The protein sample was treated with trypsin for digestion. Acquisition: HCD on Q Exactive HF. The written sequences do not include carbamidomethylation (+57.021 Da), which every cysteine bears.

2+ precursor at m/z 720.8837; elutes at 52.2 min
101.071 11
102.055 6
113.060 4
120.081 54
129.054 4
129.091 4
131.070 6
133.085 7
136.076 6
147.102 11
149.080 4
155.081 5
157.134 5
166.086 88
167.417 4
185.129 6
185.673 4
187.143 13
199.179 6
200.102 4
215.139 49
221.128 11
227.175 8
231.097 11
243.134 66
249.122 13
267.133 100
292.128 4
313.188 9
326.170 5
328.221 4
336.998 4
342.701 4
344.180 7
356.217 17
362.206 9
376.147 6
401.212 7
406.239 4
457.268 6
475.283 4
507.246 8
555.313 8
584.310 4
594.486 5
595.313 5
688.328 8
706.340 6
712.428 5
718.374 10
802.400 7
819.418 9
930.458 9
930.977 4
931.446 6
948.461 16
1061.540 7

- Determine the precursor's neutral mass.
  Computed: 1439.753 Da. Method: (m/z − 1.00728) × 2.

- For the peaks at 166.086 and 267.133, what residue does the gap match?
  Measured gap 101.047 versus residue mass 101.048: a match to threonine (T).

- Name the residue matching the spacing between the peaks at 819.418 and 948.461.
  It works out to 129.043, which fits glutamate (E) (residue mass 129.043).

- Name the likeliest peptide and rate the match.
  * LELAQYTELLTF | almost certain, 99%

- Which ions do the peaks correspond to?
  y2 (267.133); y1 (166.086); b2 (243.134); imm F (120.081); a2 (215.139); b3 (356.217); b8 (948.461); y2-H2O (249.122); imm Q (101.071); internal TE (231.097); b6 (718.374); b7 (819.418); b8-H2O (930.458); y3-H2O (362.206); internal LAQ (313.188); internal YTEL (507.246); b5 (555.313); internal LL (227.175); internal TEL (344.180); b7-NH3 (802.400); b9 (1061.540); imm Y (136.076); internal LA (185.129); internal TELL (457.268); b8-NH3 (931.446); imm E (102.055); internal LL-CO (199.179); internal LA-CO (157.134); internal TEL-H2O (326.170); internal QY (292.128); internal AQ (200.102); a3 (328.221)

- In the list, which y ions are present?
  y1 and y2.

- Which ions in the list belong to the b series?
  b2, b3, b5, b6, b7, b8 and b9.